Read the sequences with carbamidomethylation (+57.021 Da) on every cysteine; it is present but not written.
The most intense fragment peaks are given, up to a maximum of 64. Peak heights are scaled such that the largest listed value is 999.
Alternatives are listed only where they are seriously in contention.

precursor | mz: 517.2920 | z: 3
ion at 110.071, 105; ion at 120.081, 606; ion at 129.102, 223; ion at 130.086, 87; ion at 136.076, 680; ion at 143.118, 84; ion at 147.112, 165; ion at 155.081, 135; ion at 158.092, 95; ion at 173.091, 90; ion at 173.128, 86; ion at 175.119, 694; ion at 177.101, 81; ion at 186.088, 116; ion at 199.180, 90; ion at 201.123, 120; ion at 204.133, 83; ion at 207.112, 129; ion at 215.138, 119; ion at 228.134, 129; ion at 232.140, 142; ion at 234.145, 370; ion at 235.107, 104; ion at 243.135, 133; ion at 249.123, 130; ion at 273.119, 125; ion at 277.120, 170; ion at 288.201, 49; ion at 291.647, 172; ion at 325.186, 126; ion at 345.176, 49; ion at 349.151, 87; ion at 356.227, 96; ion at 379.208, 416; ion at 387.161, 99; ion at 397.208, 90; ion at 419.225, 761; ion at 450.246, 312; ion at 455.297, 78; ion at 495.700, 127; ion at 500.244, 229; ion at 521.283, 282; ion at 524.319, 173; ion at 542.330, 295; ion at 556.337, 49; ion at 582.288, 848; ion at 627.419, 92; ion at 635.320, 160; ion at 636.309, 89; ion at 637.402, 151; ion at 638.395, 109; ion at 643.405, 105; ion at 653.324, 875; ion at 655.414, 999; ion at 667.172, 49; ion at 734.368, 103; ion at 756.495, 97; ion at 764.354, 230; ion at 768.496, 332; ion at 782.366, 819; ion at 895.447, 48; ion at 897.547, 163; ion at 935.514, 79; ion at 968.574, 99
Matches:
#1 KNIVSLLEAYGQSK (confidence 99%)
Backbone bonds with an ion: 10 of 13
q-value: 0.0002
Residues whose order the peaks leave open: K1-I3, G11-Q12
Fragment ions:
ion at 110.071, 105 <none>; ion at 120.081, 606 <none>; ion at 129.102, 223 <y1-H2O>; ion at 130.086, 87 <y1-NH3>; ion at 136.076, 680 <imm(Y)>; ion at 143.118, 84 <none>; ion at 147.112, 165 <y1>; ion at 155.081, 135 <none>; ion at 158.092, 95 <internal GQ-CO>; ion at 173.091, 90 <y3-NH3++>; ion at 173.128, 86 <internal SL-CO>; ion at 175.119, 694 <none>; ion at 177.101, 81 <none>; ion at 186.088, 116 <internal GQ>; ion at 199.180, 90 <none>; ion at 201.123, 120 <internal SL>; ion at 204.133, 83 <none>; ion at 207.112, 129 <internal AY-CO>; ion at 215.138, 119 <internal LE-CO>; ion at 228.134, 129 <internal NI>; ion at 232.140, 142 <none>; ion at 234.145, 370 <y2>; ion at 235.107, 104 <internal AY>; ion at 243.135, 133 <internal LE>; ion at 249.123, 130 <none>; ion at 273.119, 125 <internal GQS>; ion at 277.120, 170 <none>; ion at 288.201, 49 <none>; ion at 291.647, 172 <y5++>; ion at 325.186, 126 <none>; ion at 345.176, 49 <y3-NH3>; ion at 349.151, 87 <internal YGQ>; ion at 356.227, 96 <b3>; ion at 379.208, 416 <none>; ion at 387.161, 99 <none>; ion at 397.208, 90 <none>; ion at 419.225, 761 <y4>; ion at 450.246, 312 <none>; ion at 455.297, 78 <b4>; ion at 495.700, 127 <none>; ion at 500.244, 229 <none>; ion at 521.283, 282 <none>; ion at 524.319, 173 <b5-H2O>; ion at 542.330, 295 <b5>; ion at 556.337, 49 <none>; ion at 582.288, 848 <y5>; ion at 627.419, 92 <a6>; ion at 635.320, 160 <none>; ion at 636.309, 89 <none>; ion at 637.402, 151 <b6-H2O>; ion at 638.395, 109 <none>; ion at 643.405, 105 <none>; ion at 653.324, 875 <y6>; ion at 655.414, 999 <b6>; ion at 667.172, 49 <none>; ion at 734.368, 103 <none>; ion at 756.495, 97 <none>; ion at 764.354, 230 <y7-H2O>; ion at 768.496, 332 <b7>; ion at 782.366, 819 <y7>; ion at 895.447, 48 <y8>; ion at 897.547, 163 <b8>; ion at 935.514, 79 <none>; ion at 968.574, 99 <b9>

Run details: The peptides come from proteins digested with trypsin. The fragmentation method was HCD, and the measurements were made on Q Exactive.